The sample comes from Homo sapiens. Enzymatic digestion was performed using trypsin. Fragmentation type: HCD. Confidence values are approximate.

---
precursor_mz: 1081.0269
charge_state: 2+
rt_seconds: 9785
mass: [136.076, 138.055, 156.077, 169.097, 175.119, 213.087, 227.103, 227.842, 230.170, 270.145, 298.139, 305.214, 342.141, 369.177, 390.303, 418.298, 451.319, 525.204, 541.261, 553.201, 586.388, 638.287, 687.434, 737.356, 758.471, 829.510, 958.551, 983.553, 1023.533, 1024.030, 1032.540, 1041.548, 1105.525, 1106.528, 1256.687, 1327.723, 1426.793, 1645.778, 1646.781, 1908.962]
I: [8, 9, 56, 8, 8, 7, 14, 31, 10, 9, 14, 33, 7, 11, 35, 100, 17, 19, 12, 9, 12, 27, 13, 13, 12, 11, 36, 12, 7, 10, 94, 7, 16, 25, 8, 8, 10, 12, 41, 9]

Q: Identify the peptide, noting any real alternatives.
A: (tmtpro)-LPATAAEPEAAVIS(ph)NGEH, 99%

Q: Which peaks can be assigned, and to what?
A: y1 156.077, internal-PA 169.097, internal-EP 227.103, internal-PAT 270.145, internal-AEP 298.139, whole tag 305.214, y3 342.141, internal-AAEP 369.177, a1 390.303, b1 418.298, y5-H3PO4 525.204, internal-PATAAE 541.261, b3 586.388, y6-H3PO4 638.287, b4 687.434, y7-H3PO4 737.356, b5 758.471, b6 829.510, b7 958.551, y11-H3PO4 1105.525, y17-H3PO4 1645.778

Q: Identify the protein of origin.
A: Hydroxymethylglutaryl-CoA synthase, cytoplasmic (HMGCS1, Q01581), residues 503 to 520.